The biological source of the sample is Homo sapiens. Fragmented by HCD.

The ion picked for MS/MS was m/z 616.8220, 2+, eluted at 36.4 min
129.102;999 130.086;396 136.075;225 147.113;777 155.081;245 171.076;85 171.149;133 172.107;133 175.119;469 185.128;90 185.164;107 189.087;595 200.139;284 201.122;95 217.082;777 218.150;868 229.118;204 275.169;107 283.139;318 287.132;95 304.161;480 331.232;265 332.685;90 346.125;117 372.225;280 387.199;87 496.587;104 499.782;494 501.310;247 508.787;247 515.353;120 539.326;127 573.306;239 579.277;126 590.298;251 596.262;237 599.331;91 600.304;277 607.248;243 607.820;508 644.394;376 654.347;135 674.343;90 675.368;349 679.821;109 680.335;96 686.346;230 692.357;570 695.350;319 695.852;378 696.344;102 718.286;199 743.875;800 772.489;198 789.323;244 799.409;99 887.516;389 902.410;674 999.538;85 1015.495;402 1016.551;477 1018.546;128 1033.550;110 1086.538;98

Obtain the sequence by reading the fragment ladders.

The precursor at m/z 616.8220, charge 2+, has a neutral mass of 1231.629 Da.

y ladder as read from the C-terminus, with water plus a proton (19.018) as the base:
y1 147.113: +128.095 = K
y2 218.150: +71.037 = A
y3 331.232: +113.082 = L/I
y5 515.353: +184.121 = a gap that may be A + L/I (this step gives no order)
y6 644.394: +129.041 = E
y7 772.489: +128.095 = K
y8 887.516: +115.027 = D
y9 1016.551: +129.035 = E
Step from the final y ion to the whole peptide (MH+): 216.09 = a gap that may be D + T, or E + S (this step gives no order)

b series (read from the N-terminus; start 1.007, a proton):
b2 217.082: +216.075 = a gap that may be D + T, or E + S (this step gives no order)
b3 346.125: +129.043 = E
b 718.286: +372.161 = a gap consistent with W + W
b 789.323: +71.037 = A
b 902.410: +113.087 = L/I
b 1015.495: +113.085 = L/I
b 1086.538: +71.043 = A
Whole peptide (MH+, less water) minus the last b ion: 128.09 = K

Reading, N- to C-terminus: <216.075>EDKEALLAK (unresolved stretches are given as masses). L stands for leucine or isoleucine, which have the same mass.

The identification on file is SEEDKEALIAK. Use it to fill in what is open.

216.075 Da is SE, whose residues add up to 216.075.
Calculated mass 1231.630 Da; observed 1231.629 Da.

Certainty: very high, 99%
Assignments: 147.113 (y(1)); 218.150 (y(2)); 331.232 (y(3)); 515.353 (y(5)); 644.394 (y(6)); 772.489 (y(7)); 887.516 (y(8)); 1016.551 (y(9)); 508.787 (y(9)(2+)); 573.306 (y(10)(2+)); 217.082 (b(2)); 346.125 (b(3)); 718.286 (b(6)); 789.323 (b(7)); 902.410 (b(8)); 1015.495 (b(9)); 1086.538 (b(10)); 129.102 (y(1)-18); 130.086 (y(1)-17); 200.139 (y(2)-18); 201.122 (y(2)-17); 999.538 (y(9)-17); 499.782 (y(9)-18(2+)); 189.087 (a(2)); 607.820 (prec-18(2+)); 185.128 (internal AL)